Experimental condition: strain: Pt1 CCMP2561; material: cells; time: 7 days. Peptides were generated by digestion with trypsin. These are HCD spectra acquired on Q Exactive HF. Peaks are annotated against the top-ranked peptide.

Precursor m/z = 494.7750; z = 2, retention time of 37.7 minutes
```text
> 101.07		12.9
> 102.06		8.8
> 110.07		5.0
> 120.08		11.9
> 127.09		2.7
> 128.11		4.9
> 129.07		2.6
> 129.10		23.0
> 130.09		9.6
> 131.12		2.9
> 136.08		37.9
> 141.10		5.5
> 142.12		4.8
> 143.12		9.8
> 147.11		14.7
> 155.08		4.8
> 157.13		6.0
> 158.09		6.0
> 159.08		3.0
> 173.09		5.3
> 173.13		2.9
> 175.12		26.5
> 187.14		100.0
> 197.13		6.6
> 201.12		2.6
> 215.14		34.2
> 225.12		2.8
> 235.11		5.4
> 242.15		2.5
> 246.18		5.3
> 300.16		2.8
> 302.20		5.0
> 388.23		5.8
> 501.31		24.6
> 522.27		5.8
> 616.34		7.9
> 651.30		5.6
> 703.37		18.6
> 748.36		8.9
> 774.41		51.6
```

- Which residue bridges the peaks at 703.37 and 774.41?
  The distance between the peaks is 71.04, which fits the residue mass of alanine (A), 71.04.

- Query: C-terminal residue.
  Arginine (R).

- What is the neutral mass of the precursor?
  Multiplying (m/z − 1.00728) by 2 gives a neutral mass of 987.535 Da.

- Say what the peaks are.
  175.12: y1; 388.23: y4; 501.31: y5; 616.34: y6; 703.37: y7; 774.41: y8; 215.14: b2; 158.09: y1-NH3; 300.16: y3-NH3; 197.13: b2-H2O; 187.14: a2; 159.08: internal AS

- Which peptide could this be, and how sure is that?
  TLASDLAAAR 99%

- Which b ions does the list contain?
  b2.